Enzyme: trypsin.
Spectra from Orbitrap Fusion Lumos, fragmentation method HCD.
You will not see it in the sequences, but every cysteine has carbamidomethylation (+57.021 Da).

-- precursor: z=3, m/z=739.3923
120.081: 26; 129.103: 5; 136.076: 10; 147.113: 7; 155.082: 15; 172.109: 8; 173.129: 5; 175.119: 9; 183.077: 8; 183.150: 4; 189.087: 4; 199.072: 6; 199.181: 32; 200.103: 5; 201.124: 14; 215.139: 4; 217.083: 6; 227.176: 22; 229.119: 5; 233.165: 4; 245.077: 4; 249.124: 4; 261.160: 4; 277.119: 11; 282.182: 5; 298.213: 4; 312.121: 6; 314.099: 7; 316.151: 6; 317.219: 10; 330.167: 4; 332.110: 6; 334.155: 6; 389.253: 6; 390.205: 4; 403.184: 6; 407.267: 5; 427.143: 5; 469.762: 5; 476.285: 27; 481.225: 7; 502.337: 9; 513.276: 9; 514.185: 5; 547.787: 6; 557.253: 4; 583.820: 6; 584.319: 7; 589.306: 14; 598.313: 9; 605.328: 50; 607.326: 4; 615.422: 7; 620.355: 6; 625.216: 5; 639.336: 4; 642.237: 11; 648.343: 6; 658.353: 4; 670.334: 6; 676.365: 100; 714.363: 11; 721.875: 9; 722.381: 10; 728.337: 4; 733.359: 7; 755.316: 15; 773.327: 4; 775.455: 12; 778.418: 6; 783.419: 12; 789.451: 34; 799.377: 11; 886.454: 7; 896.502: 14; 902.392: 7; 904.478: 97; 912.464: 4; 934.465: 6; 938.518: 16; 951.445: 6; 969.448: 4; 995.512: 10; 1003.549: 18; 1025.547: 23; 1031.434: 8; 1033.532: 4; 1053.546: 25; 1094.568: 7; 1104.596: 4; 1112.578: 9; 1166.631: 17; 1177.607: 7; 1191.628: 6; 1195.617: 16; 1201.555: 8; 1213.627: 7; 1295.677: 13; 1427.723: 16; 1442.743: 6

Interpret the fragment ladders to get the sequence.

With a charge of 3+, the precursor at m/z 739.3923 amounts to 2215.155 Da as a neutral molecule.

y ions, from the C-terminus, starting at water plus a proton (19.018):
y1 175.119: +156.101 = R
y3 389.253: +214.134 = a gap that fits L/I + T (order open)
y4 476.285: +87.032 = S
y5 605.328: +129.043 = E
y6 676.365: +71.037 = A
y7 789.451: +113.086 = L/I
y8 904.478: +115.027 = D
y9 1003.549: +99.071 = V
y10 1104.596: +101.047 = T
y11 1191.628: +87.032 = S
What remains between the final y ion and the whole peptide (MH+)? 1024.53 = an unresolved gap

b series (read from the N-terminus; start 1.007, a proton):
b2 227.176: +226.169 = perhaps L/I + L/I
b3 298.213: +71.037 = A
b(n) 620.355: +322.142 = an unresolved gap
b(n) 783.419: +163.064 = Y
b(n) 896.502: +113.083 = L/I
b(n) 1025.547: +129.045 = E
b(n) 1112.578: +87.031 = S
b(n) 1213.627: +101.049 = T
b(n) 1427.723: +214.096 = a gap that fits D + V (order open)

These steps get as far as [226.169]A[322.142]YLESTVDLAES[214.134]R, leaving the gaps open. I and L are not distinguished.

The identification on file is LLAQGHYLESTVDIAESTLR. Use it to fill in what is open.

LL weighs 226.168, for the gap of 226.169.
QGH weighs 322.139, for the gap of 322.142.
TL weighs 214.132, for the gap of 214.134.
Whole peptide: calculated 2215.148 Da, measured 2215.155.

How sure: almost certain
Peak assignments: y1 175.119; y3 389.253; y4 476.285; y5 605.328; y6 676.365; y7 789.451; y8 904.478; y9 1003.549; y10 1104.596; y11 1191.628; y18^2 995.512; b2 227.176; b3 298.213; b6 620.355; b7 783.419; b8 896.502; b9 1025.547; b9^2 513.276; b10 1112.578; b11 1213.627; b13 1427.723; b13^2 714.363; y6-18 658.353; b10-18 1094.568; b10-18^2 547.787; b11-18 1195.617; b11-18^2 598.313; b12-17 1295.677; b12-17^2 648.343; a2 199.181; int AQ-28 172.109; int TV-28 173.129; int ST 189.087; int ES-18 199.072; int AQ 200.103; int TV 201.124; int TL 215.139; int ES 217.083; int DI 229.119; int TVD 316.151; int LES 330.167; int STVD 403.184; imm(Y) 136.076